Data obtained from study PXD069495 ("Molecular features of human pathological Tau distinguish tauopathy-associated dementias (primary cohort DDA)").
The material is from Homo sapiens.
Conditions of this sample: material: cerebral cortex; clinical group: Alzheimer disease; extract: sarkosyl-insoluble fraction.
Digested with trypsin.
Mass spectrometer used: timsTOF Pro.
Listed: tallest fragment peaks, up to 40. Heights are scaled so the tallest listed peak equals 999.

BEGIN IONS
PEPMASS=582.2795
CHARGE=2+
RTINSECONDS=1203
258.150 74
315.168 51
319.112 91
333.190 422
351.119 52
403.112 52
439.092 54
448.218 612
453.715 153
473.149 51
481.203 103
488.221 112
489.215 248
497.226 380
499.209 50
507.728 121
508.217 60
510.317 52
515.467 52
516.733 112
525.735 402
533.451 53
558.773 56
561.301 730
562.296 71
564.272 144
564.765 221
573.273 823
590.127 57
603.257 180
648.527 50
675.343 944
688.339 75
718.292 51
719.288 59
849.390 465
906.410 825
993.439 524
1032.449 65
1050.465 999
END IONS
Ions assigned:
  258.15 b3
  315.17 b4
  333.19 y3
  448.22 y4
  453.72 y8++
  488.22 y9-H2O++
  489.22 b5
  497.23 y9++
  516.73 y10-H2O++
  525.74 y10++
  561.30 y5
  573.27 precursor-H2O++
  603.26 b6
  675.34 y6
  849.39 y7
  906.41 y8
  993.44 y9
  1032.45 y10-H2O
  1050.47 y10
Leading candidate: IGSGC[Propionamide]NLDSAR - confident
PTMs: propionamide on C5; Molecular formula: C45H78N16O18S; Monoisotopic mass: 1162.5401 Da; Bond coverage: 8 of 10